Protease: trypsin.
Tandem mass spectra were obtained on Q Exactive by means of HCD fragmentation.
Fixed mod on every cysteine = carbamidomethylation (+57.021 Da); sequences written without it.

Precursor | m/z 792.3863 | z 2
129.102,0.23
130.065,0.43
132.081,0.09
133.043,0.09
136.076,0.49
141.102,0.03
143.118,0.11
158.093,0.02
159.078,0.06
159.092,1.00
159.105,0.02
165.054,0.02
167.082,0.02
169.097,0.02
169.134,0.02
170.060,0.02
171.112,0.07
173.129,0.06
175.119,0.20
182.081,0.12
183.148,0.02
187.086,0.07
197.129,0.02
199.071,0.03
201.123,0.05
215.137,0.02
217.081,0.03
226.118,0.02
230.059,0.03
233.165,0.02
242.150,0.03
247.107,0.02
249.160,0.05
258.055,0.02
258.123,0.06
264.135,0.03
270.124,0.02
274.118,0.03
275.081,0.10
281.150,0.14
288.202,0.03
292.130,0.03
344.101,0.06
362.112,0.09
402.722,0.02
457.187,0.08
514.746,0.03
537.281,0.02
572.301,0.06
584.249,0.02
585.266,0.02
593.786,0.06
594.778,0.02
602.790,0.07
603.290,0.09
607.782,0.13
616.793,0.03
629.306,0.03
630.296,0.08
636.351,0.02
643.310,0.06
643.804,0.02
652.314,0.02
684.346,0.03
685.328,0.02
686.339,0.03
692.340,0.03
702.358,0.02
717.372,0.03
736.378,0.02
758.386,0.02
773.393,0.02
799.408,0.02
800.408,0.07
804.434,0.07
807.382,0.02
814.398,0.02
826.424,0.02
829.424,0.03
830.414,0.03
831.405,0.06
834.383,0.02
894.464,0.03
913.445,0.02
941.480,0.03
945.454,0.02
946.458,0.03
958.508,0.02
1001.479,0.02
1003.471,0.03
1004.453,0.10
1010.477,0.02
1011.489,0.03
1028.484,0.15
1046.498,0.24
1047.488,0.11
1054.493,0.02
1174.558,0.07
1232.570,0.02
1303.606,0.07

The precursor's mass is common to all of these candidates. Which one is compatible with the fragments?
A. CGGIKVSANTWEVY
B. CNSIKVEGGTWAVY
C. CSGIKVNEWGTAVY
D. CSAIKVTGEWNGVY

Pick B, CNSIKVEGGTWAVY.

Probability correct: 0.99
Fragment annotation: 159.092 -> imm(W) | 136.076 -> imm(Y) | 1046.498 -> b10 | 1028.484 -> b10-H2O | 281.150 -> y2 | 607.782 -> b11-H2O^2+ | 182.081 -> y1 | 143.118 -> internal-AV-CO | 275.081 -> b2 | 603.290 -> b5 | 362.112 -> b3 | 133.043 -> a1 | 457.187 -> b4-H2O | 1303.606 -> b12 | 171.112 -> internal-AV | 831.405 -> b7 | 643.310 -> b12-H2O^2+ | 258.123 -> internal-WA | 159.078 -> internal-GT | 173.129 -> internal-SI-CO | 344.101 -> b3-H2O | 201.123 -> internal-SI | 514.746 -> b10-H2O^2+ | 616.793 -> b11^2+ | 684.346 -> b6-H2O | 946.458 -> b9 isotope | 945.454 -> b9 | 1232.570 -> b11 | 643.804 -> b12-NH3^2+ | 685.328 -> b6-NH3 | 702.358 -> b6 | 652.314 -> b12^2+ | 258.055 -> b2-NH3